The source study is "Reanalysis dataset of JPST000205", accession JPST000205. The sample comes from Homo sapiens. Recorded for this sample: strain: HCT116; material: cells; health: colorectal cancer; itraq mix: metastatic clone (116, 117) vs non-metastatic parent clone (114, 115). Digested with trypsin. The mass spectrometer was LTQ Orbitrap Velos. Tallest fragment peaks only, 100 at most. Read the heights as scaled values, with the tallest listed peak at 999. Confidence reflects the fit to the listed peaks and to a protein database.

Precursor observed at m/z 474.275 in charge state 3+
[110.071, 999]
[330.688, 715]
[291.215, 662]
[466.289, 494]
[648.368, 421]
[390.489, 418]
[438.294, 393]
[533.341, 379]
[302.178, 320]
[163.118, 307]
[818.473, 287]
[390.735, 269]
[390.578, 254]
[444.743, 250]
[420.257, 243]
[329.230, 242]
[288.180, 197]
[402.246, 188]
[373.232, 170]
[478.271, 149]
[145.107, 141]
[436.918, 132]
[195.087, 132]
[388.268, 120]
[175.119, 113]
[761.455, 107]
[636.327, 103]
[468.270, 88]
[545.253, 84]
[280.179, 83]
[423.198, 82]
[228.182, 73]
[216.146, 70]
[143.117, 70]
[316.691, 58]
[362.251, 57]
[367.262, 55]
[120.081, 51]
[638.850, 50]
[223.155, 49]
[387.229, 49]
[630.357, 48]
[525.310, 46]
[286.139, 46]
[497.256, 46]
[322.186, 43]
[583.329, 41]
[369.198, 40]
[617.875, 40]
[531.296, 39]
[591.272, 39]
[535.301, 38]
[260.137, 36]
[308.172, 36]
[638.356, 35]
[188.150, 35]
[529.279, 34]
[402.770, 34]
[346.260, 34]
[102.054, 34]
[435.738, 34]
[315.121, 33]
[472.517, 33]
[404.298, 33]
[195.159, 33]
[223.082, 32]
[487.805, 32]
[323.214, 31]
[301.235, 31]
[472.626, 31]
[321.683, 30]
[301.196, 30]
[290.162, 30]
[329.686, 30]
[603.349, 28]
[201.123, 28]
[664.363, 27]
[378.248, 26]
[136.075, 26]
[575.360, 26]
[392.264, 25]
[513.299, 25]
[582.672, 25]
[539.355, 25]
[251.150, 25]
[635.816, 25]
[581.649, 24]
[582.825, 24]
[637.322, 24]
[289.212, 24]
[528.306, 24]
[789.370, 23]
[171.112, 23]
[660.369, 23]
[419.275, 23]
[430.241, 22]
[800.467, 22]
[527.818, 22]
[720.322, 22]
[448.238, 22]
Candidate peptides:
* [iTRAQ4plex]-ALHHGIDLEK[iTRAQ4plex]: confident, 99%
Molecular formula: C58[13C]6H105N17[15N]2O17 | Monoisotopic mass: 1419.8078 Da | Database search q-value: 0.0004 | Protein's organism: Homo sapiens
Peaks accounted for: 102.05: Imm-E, 110.07: Imm-H, 143.12: GI-CO internal, 145.11: cleaved tag, 171.11: GI internal, 188.15: a(1), 195.09: HG internal, 216.15: b(1), 223.16: LH-CO internal, 251.15: LH internal, 286.14: GID internal, 291.22: y(1), 301.24: a(2), 302.18: b(4)^2, 308.17: HGI internal, 321.68: b(5)-H2O^2, 329.23: b(2), 330.69: b(5)^2, 387.23: b(6)^2, 402.25: y(2)-H2O, 420.26: y(2), 423.20: HGID internal, 435.74: b(7)-H2O^2, 438.29: a(3), 444.74: b(7)^2, 466.29: b(3), 468.27: parent-H2O^3, 478.27: y(7)^2, 533.34: y(3), 603.35: b(4), 630.36: y(4)-H2O, 648.37: y(4), 660.37: b(5), 761.46: y(5), 800.47: y(6)-H2O, 818.47: y(6)